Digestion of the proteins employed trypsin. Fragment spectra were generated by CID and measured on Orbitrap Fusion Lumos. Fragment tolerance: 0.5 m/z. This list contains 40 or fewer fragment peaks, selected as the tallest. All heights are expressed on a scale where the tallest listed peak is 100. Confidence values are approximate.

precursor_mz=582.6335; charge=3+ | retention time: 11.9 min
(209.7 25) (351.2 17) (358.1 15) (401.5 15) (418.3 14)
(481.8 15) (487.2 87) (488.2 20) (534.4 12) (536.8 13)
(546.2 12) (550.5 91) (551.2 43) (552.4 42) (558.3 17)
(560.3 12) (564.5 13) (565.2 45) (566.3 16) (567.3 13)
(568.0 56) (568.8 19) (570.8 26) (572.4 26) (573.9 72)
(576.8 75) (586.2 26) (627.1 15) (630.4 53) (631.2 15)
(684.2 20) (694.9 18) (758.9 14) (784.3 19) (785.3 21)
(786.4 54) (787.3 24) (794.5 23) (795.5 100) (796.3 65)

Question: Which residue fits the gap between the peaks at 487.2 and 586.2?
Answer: The residue mass of valine (V) is 99.1, which matches the gap of 99.0.

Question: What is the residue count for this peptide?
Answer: 13 residues.

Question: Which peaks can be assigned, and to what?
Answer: 418.3: y(3) +SRR | 209.7: y(3) 2+ | 351.2: y(6) 2+ +GPE | 401.5: y(7) 2+ +T | 481.8: y(8) 2+ +C[+57.0215] | 630.4: y(11) 2+ +VPT | 694.9: y(12) 2+ +E | 358.1: b(1) +[+229.1629]-Q | 487.2: b(2) +E | 586.2: b(3) +V | 784.3: b(5) +PT | 786.4: b(12) 2+ | 627.1: y(5)-NH3 | 558.3: a(3) | 576.8: prec-H2O 3+ | 488.2: b(2) isotope

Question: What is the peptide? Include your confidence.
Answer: [+229.1629]-QEVPTC[+57.0215]TGPESRR
ID confidence: 99%